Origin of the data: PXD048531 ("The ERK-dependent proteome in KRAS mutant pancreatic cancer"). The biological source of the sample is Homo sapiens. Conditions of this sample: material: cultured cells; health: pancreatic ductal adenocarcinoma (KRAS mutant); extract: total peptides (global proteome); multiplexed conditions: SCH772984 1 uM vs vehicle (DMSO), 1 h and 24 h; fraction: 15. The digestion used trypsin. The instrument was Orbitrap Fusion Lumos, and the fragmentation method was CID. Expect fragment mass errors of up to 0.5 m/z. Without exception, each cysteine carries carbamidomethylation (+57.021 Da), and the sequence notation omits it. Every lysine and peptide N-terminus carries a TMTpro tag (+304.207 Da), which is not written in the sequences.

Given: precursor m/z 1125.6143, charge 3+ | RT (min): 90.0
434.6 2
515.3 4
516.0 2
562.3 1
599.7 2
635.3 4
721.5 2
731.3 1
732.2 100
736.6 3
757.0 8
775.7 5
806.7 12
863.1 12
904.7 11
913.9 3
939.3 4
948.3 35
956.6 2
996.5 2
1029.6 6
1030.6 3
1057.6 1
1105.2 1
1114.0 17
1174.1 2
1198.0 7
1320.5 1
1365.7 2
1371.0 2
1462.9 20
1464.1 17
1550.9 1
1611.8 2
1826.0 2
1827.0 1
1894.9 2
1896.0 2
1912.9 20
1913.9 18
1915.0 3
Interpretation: EQPPAETPTDAAVLTSPPAPAPPVTPSK, highly likely
PTMs: only the fixed ones
Precursor mass error: -1.6 ppm
Share of listed intensity explained: 82%
Bonds covered: 11 of 27
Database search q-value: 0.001
Residues the ladder does not order: E1-Q2, P3-E6, P8-A12, P17-A21, P22-V24, P26-K28
Fragment assignments:
434.6 2 ?
515.3 4 y(7)²⁺
516.0 2 ?
562.3 1 b(2)
599.7 2 ?
635.3 4 y(3)
721.5 2 ?
731.3 1 ?
732.2 100 y(12)²⁺
736.6 3 y(4)
757.0 8 b(12)²⁺
775.7 5 y(13)²⁺
806.7 12 b(13)²⁺
863.1 12 b(14)²⁺
904.7 11 b(15)-H2O²⁺
913.9 3 b(15)²⁺
939.3 4 b(6)-NH3
948.3 35 b(16)-H2O²⁺
956.6 2 b(6)
996.5 2 ?
1029.6 6 y(7)
1030.6 3 y(7) 13C
1057.6 1 b(7)
1105.2 1 ?
1114.0 17 ?
1174.1 2 b(21)²⁺
1198.0 7 ?
1320.5 1 ?
1365.7 2 ?
1371.0 2 b(25)²⁺
1462.9 20 y(12) or b(27)²⁺
1464.1 17 ?
1550.9 1 ?
1611.8 2 b(13)
1826.0 2 b(15)
1827.0 1 b(15) 13C
1894.9 2 b(16)-H2O
1896.0 2 ?
1912.9 20 b(16)
1913.9 18 b(16) 13C
1915.0 3 ?